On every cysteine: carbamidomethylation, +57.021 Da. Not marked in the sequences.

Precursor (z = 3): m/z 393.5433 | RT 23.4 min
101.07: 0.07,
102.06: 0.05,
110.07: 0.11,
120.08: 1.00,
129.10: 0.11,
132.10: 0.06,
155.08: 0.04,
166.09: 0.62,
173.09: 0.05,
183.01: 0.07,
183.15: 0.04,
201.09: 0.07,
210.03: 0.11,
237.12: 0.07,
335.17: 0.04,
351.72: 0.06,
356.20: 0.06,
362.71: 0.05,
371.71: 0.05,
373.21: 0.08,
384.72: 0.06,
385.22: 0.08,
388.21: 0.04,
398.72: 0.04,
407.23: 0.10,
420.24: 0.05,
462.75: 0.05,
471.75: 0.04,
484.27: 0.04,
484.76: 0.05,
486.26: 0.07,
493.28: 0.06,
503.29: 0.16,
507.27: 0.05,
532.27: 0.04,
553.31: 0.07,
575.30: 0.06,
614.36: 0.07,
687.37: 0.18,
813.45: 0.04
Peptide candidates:
  LRDTKQAEAF, secure
Elemental formula: C51H83N15O17; Mass error: -0.9 ppm; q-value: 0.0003; Protein: Spectrin beta chain, non-erythrocytic 1 (SPTBN1, Q01082); Residues: 1175-1184; Organism: Homo sapiens; Stretches of unproven order: L1-D3
Marked peaks:
101.07: 0.07 "imm Q",
102.06: 0.05 "imm E",
110.07: 0.11 "?",
120.08: 1.00 "imm F",
129.10: 0.11 "?",
132.10: 0.06 "?",
155.08: 0.04 "?",
166.09: 0.62 "y1",
173.09: 0.05 "int(AE-CO)",
183.01: 0.07 "?",
183.15: 0.04 "?",
201.09: 0.07 "int(AE)",
210.03: 0.11 "?",
237.12: 0.07 "y2",
335.17: 0.04 "?",
351.72: 0.06 "?",
356.20: 0.06 "?",
362.71: 0.05 "b6-H2O++",
371.71: 0.05 "b6++",
373.21: 0.08 "?",
384.72: 0.06 "?",
385.22: 0.08 "b3",
388.21: 0.04 "?",
398.72: 0.04 "b7-NH3++",
407.23: 0.10 "b7++",
420.24: 0.05 "?",
462.75: 0.05 "b8-H2O++",
471.75: 0.04 "b8++",
484.27: 0.04 "?",
484.76: 0.05 "?",
486.26: 0.07 "b4",
493.28: 0.06 "?",
503.29: 0.16 "?",
507.27: 0.05 "b9++",
532.27: 0.04 "?",
553.31: 0.07 "?",
575.30: 0.06 "?",
614.36: 0.07 "b5",
687.37: 0.18 "?",
813.45: 0.04 "b7"

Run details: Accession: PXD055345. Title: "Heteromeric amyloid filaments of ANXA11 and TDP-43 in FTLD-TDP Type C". The sample comes from Homo sapiens. The sample: material: prefrontal cortex, sarkosyl-insoluble filament extract; clinical group: FTLD-TDP type C; extract: sarkosyl-insoluble, chymotrypsin digest; fraction: 1. The protein sample was treated with chymotrypsin for digestion. Spectra from Q Exactive Plus, fragmentation method HCD.